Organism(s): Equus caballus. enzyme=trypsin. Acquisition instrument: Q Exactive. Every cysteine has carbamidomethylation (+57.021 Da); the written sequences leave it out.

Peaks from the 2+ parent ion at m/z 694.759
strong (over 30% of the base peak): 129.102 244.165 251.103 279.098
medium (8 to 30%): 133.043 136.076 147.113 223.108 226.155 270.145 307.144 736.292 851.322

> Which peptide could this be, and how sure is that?
DYVCDGQEDCK [99%]

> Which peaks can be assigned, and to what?
y1: 147.113
y2: 307.144
y6: 736.292
y7: 851.322
b2: 279.098
y1-18: 129.102
a2: 251.103
immonium C(cam): 133.043
immonium Y: 136.076

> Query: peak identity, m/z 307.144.
The signal at m/z 307.144 is annotated y2: the last 2 residues (CK), charge 1+.

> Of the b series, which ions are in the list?
b2.